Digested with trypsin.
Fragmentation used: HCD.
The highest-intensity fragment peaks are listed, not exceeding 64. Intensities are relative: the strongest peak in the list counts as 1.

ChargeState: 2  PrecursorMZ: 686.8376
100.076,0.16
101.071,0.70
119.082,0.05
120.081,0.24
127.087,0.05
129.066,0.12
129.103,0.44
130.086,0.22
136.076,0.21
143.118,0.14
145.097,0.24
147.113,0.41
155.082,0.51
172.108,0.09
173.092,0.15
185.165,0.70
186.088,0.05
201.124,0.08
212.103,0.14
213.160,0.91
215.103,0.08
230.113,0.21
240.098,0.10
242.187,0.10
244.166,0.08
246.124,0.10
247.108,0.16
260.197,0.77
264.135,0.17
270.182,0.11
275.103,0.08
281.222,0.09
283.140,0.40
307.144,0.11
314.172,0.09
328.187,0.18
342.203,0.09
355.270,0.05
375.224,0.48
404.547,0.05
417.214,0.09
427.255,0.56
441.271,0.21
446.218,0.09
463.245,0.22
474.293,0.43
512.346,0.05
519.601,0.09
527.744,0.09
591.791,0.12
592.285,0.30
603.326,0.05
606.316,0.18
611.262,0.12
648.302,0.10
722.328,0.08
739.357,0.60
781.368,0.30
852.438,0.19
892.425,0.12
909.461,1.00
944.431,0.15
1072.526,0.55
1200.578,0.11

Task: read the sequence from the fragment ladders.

Charge 2+ and m/z 686.8376 put the neutral mass of the precursor at 1371.661 Da.

y series read C-terminus first; origin at water plus a proton (19.018):
y1 147.113: +128.095 = K
y2 307.144: +160.031 = C(+57.02)
y3 463.245: +156.101 = R
y4 592.285: +129.040 = E
y5 739.357: +147.072 = F
y6 852.438: +113.081 = L/I
y7 909.461: +57.023 = G
y8 1072.526: +163.065 = Y
y9 1200.578: +128.052 = Q
MH+ exceeds the last y ion by 172.09, corresponding to a gap that fits A + T (order open)

Combined: [gap 172.09]QYGLFERC(+57.02)K. These steps give only the mass of each gap. Any L could be I.

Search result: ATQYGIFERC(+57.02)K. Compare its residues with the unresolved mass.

Gap 172.09 -> AT (172.085)
Total: 1371.661 Da calculated, 1371.661 Da from the precursor.

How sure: 99%
Peak assignments: 101.071 (imm. Q) | 120.081 (imm. F) | 129.103 (y1-H2O) | 130.086 (y1-NH3) | 136.076 (imm. Y) | 145.097 (a2) | 147.113 (y1) | 155.082 (b2-H2O) | 173.092 (b2) | 283.140 (b3-H2O) | 307.144 (y2) | 446.218 (y3-NH3) | 463.245 (y3) | 591.791 (y9-H2O++) | 592.285 (y4) | 722.328 (y5-NH3) | 739.357 (y5) | 852.438 (y6) | 892.425 (b8-H2O) | 909.461 (y7) | 1072.526 (y8) | 1200.578 (y9)